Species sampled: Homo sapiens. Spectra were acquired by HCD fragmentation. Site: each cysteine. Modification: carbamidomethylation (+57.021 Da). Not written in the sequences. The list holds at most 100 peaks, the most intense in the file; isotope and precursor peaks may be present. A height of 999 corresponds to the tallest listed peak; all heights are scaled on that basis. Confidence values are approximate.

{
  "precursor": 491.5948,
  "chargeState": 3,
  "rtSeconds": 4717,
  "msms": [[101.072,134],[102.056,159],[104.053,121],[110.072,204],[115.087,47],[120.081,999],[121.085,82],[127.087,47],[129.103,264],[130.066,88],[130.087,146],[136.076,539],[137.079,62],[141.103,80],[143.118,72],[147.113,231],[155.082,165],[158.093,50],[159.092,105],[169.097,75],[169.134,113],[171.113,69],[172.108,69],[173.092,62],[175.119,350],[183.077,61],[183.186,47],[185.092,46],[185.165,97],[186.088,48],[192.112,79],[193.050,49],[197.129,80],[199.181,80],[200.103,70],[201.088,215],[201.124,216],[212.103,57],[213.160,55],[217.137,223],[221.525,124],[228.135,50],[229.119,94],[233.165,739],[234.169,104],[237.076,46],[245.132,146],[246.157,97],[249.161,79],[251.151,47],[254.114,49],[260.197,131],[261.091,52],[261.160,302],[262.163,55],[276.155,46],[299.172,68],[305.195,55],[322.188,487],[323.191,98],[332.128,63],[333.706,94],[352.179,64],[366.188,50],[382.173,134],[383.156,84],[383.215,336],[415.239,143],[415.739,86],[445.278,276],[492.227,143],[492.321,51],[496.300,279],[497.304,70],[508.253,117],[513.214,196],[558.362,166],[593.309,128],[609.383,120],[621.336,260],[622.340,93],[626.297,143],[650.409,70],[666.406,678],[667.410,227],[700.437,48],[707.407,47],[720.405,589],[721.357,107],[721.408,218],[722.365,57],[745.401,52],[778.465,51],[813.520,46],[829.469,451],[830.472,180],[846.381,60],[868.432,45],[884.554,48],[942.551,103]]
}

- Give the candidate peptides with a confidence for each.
  QAAEMLYGLIHAR
Posterior probability: 0.99

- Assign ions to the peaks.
  175.119  y1+ +R
246.157  y2+ +A
383.215  y3+ +H
192.112  y3++
496.300  y4+ +I
609.383  y5+ +L
305.195  y5++
666.406  y6+ +G
333.706  y6++
829.469  y7+ +Y
415.239  y7++
942.551  y8+ +L
200.103  b2+ +QA
158.093  y1-NH3+
366.188  y3-NH3+
593.309  y10-NH3++
183.077  b2-NH3+
254.114  b3-NH3+
382.173  b4-H2O+
383.156  b4-NH3+
513.214  b5-H2O+
626.297  b6-H2O+
846.381  b8-H2O+
101.072  a1+
172.108  a2+
322.188  internal IHA
332.128  internal AEM
102.056  imm. E
104.053  imm. M
110.072  imm. H
136.076  imm. Y
137.079  imm. Y 13C
323.191  internal IHA 13C
415.739  y7++ 13C
497.304  y4+ 13C
667.410  y6+ 13C
830.472  y7+ 13C

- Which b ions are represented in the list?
  b2.

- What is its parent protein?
  Casein kinase II subunit beta (CSNK2B, P67870), residues 74 to 86.

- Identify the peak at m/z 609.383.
  m/z 609.383 corresponds to y5+, i.e. the last 5 residues (LIHAR), charge 1+.